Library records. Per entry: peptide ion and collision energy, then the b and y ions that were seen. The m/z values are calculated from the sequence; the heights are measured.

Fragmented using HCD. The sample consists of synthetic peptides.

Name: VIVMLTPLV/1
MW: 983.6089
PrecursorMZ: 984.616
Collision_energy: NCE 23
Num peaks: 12
213.160 2 b2
312.228 8 b3
328.223 27 y3
429.271 22 y4
443.269 13 b4
542.355 5 y5
556.353 28 b5
657.400 100 b6
673.395 5 y6
754.453 4 b7
772.464 3 y7
867.537 9 b8

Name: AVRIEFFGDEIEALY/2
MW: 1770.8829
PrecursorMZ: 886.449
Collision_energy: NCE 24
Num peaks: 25
182.081 7 y1
295.165 26 y2
327.214 3 b3
366.202 6 y3
440.298 2 b4
495.245 5 y4
518.267 1 b9²⁺
569.341 6 b5
582.788 13 b10²⁺
608.329 1 y5
639.330 19 b11²⁺
703.851 69 b12²⁺
716.409 6 b6
737.372 1 y6
739.370 100 b13²⁺
795.912 25 b14²⁺
863.477 6 b7
909.420 2 y8
920.499 1 b8
1035.526 3 b9
1164.568 10 b10
1277.652 8 b11
1406.695 9 b12
1477.732 20 b13
1590.816 1 b14

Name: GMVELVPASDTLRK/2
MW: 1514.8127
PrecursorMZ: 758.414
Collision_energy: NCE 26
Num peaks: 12
189.069 2 b2
288.138 5 b3
417.180 9 b4
444.251 2 y8²⁺
530.264 23 b5
614.848 5 y11²⁺
629.333 19 b6
664.383 5 y12²⁺
887.495 100 y8
986.563 16 y9
1099.647 7 y10
1228.690 5 y11

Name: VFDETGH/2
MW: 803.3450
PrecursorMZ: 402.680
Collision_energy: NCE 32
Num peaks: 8
156.077 100 y1
213.098 58 y2
247.144 6 b2
314.146 39 y3
362.171 3 b3
443.188 15 y4
558.215 55 y5
705.284 36 y6

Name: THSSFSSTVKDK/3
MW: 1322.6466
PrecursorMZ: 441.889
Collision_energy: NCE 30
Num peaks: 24
147.113 35 y1
239.114 100 b2
245.155 4 y4²⁺
262.140 39 y2
295.679 13 y5²⁺
324.143 8 b6²⁺
326.146 19 b3
339.195 15 y6²⁺
382.711 10 y7²⁺
390.235 53 y3
413.178 33 b4
456.245 12 y8²⁺
489.303 49 y4
499.761 10 y9²⁺
543.277 18 y10²⁺
560.246 35 b5
589.278 4 b11²⁺
590.351 51 y5
647.278 19 b6
677.383 51 y6
734.310 4 b7
764.415 48 y7
835.358 3 b8
911.483 14 y8

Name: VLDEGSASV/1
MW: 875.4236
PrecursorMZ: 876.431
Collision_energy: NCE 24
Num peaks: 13
205.118 2 y2
213.160 4 b2
328.187 8 b3
363.187 2 y4
420.209 14 y5
457.229 14 b4
514.251 13 b5
549.251 18 y6
601.283 34 b6
664.278 28 y7
672.320 100 b7
759.352 62 b8
777.362 6 y8

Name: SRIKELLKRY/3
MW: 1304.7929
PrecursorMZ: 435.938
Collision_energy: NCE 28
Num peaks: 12
182.081 25 y1
290.184 25 y4²⁺
307.685 38 b5²⁺
346.726 62 y5²⁺
364.227 50 b6²⁺
411.248 12 y6²⁺
466.277 88 y3
485.319 38 b4
579.361 100 y4
614.362 50 b5
692.445 38 y5
727.446 12 b6

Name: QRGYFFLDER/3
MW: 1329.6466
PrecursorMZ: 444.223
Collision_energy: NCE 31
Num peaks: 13
175.119 19 y1
266.640 2 y4²⁺
285.167 3 b2
304.162 100 y2
340.174 2 y5²⁺
342.188 4 b3
419.188 52 y3
505.252 41 b4
532.273 59 y4
652.320 63 b5
679.341 30 y5
799.389 23 b6
826.409 2 y6

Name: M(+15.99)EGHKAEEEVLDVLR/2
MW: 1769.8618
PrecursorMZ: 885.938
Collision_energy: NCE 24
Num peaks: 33
175.119 27 y1
277.085 8 b2
288.203 13 y2
334.107 7 b3
387.271 82 y3
471.166 53 b4
502.298 20 y4
599.261 67 b5
615.382 16 y5
650.859 7 y11²⁺
670.298 21 b6
692.806 8 b12²⁺
714.451 19 y6
719.388 28 y12²⁺
742.340 4 b13²⁺
747.899 80 y13²⁺
798.882 3 b14²⁺
799.340 16 b7
812.420 8 y14²⁺
843.493 24 y7
928.383 13 b8
972.536 30 y8
1057.426 7 b9
1101.579 35 y9
1156.494 11 b10
1172.616 100 y10
1269.578 8 b11
1300.711 40 y11
1384.605 27 b12
1437.770 5 y12
1483.673 5 b13
1494.791 4 y13
1596.757 6 b14

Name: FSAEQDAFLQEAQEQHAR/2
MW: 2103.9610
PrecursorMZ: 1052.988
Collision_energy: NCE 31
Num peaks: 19
175.119 22 y1
235.108 11 b2
246.156 24 y2
383.215 29 y3
435.187 15 b4
511.274 26 y4
640.316 29 y5
678.273 14 b6
768.375 22 y6
835.898 9 y14²⁺
839.412 50 y7
896.378 11 b8
968.454 55 y8
1009.463 20 b9
1096.513 100 y9
1209.597 89 y10
1356.666 86 y11
1427.703 38 y12
1542.729 36 y13

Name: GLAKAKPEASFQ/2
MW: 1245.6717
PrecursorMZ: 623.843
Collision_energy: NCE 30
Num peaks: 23
147.076 100 y1
171.113 24 b2
242.150 11 b3
294.145 49 y2
370.245 6 b4
381.177 5 y3
433.758 4 b9²⁺
441.282 22 b5
477.274 7 b10²⁺
503.272 9 y9²⁺
538.790 13 y10²⁺
550.809 24 b11²⁺
569.377 11 b6
595.332 6 y11²⁺
678.309 31 y6
795.472 9 b8
806.404 14 y7
866.509 15 b9
877.441 27 y8
953.541 24 b10
1005.536 19 y9
1076.573 10 y10
1100.610 26 b11

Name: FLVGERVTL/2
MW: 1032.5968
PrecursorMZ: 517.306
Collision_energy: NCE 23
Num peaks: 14
132.102 3 y1
261.160 61 b2
360.228 9 b3
387.229 14 y7²⁺
443.771 3 y8²⁺
451.758 6 b8²⁺
488.319 2 y4
617.362 4 y5
674.383 52 y6
702.393 1 b6
773.452 100 y7
801.462 5 b7
886.536 5 y8
902.509 3 b8

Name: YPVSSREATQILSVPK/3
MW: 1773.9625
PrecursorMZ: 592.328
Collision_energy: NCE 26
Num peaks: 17
147.113 5 y1
244.166 44 y2
261.123 20 b2
360.192 6 b3
430.266 5 y4
445.722 3 b8²⁺
543.350 9 y5
560.275 11 b10²⁺
616.817 8 b11²⁺
656.434 8 y6
664.880 8 y12²⁺
673.359 5 b12²⁺
708.396 86 y13²⁺
716.875 5 b13²⁺
757.930 100 y14²⁺
784.493 3 y7
806.457 56 y15²⁺

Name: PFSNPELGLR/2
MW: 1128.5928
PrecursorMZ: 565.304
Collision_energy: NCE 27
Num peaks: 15
175.119 3 y1
245.128 34 b2
332.160 12 b3
342.706 4 y6²⁺
345.224 7 y3
399.727 1 y7²⁺
446.203 15 b4
458.309 7 y4
516.777 3 y9²⁺
587.351 3 y5
684.404 72 y6
785.383 1 b7
798.447 19 y7
885.479 100 y8
1032.547 34 y9